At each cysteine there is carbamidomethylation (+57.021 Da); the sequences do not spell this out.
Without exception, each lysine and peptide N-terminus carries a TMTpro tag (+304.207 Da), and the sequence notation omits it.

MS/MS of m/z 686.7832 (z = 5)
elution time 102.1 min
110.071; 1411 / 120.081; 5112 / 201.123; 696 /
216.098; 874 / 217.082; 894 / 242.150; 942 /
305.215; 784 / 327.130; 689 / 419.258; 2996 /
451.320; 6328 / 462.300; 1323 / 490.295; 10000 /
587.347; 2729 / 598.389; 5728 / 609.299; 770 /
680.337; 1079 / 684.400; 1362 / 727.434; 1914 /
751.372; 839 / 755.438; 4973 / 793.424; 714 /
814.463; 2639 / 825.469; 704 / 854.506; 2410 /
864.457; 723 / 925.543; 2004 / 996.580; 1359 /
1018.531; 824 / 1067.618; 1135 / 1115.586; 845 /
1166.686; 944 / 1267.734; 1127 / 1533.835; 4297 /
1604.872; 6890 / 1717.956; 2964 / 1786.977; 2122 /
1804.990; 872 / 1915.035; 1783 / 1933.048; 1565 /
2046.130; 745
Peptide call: NAPPAVAAAVTHEAISQLLQTDLSEFK - 0.99
Bond coverage: 21 of 26
Taxon: Rattus norvegicus
Order not fixed by the main ion series: H12-E13, L19-L23
Interpreted peaks: [(110.07, "Imm-H"), (120.08, "Imm-F"), (201.12, "int(VT)"), (216.10, "int(SQ)"), (217.08, "int(TD)"), (242.15, "int(QL)"), (305.22, "tag ion"), (419.26, "b1"), (451.32, "y1"), (462.30, "a2"), (490.30, "b2"), (587.35, "b3"), (598.39, "y2"), (684.40, "b4"), (727.43, "y3"), (755.44, "b5"), (814.46, "y4"), (854.51, "b6"), (925.54, "b7"), (996.58, "b8"), (1067.62, "b9"), (1166.69, "b10"), (1267.73, "b11"), (1533.84, "b13"), (1604.87, "b14"), (1717.96, "b15"), (1786.98, "b16-18"), (1804.99, "b16"), (1915.04, "b17-18"), (1933.05, "b17"), (2046.13, "b18")]

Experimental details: The sample derives from Rattus norvegicus. Digest: trypsin. Which instrument? Q Exactive HF.